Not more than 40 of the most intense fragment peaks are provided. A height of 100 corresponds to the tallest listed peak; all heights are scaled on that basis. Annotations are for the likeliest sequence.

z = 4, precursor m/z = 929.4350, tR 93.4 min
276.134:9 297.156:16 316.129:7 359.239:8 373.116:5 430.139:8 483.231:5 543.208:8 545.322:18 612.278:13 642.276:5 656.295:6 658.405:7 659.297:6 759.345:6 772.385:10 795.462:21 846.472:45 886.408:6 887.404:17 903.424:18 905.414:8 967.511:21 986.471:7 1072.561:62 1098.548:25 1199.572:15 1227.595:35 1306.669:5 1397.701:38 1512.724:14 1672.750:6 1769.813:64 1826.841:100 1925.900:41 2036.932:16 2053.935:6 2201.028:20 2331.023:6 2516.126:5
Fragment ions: 276.134 (int(FQ)), 297.156 (int(PAQ)), 316.129 (int(WE)), 359.239 (y3+), 373.116 (int(PC[Carbamidomethyl]D)), 430.139 (int(GPC[Carbamidomethyl]D)), 483.231 (int(PAQW)), 545.322 (y4+), 612.278 (int(PAQWE)), 656.295 (b7-NH3+), 658.405 (y5+), 759.345 (int(PAQWEF)), 772.385 (b8+), 795.462 (y6+), 886.408 (b9-NH3+), 903.424 (b9+), 905.414 (y16-NH3++), 967.511 (y8+), 1098.548 (y9+), 1199.572 (b12+), 1227.595 (y10+), 1397.701 (y12+), 1512.724 (y13+), 1672.750 (y14+), 1769.813 (y15+), 1826.841 (y16+), 1925.900 (y17+), 2036.932 (y18-NH3+), 2053.935 (y18+), 2201.028 (y19+), 2516.126 (y21+)
Suggested sequence: ISGTNAEVMPAQWEFQVGPC[Carbamidomethyl]DGIEMGDHLWLAR, secure
Modifications: carbamidomethylation on C20
Mass error: +1.2 ppm
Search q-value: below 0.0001
Protein match: Glutamine synthetase (SMACR_06609, A0A8S8ZPY6)
Taxon: Sordaria macrospora
Residues the ladder does not order: I1-V8, P10-Q12, W13-E14, G22-I23, G26-D27, L31-R33
Probably co-isolated: SYYELGESEM[Oxidation]EFSFPEPGFLEGVK/3 at m/z 929.75, with 543.208 (b4+), 846.472 (y8+), 1072.561 (y10+), 1306.669 (y12+)

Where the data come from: Taxon: Sordaria macrospora. Sample conditions: strain: R19027 (wild type); genotype: wild type; genome: PRJNA391581; material: mycelium; time: 7 days; medium: BMM liquid medium; method: trypsin digestion, pH 8. Enzymatic digestion was performed using trypsin.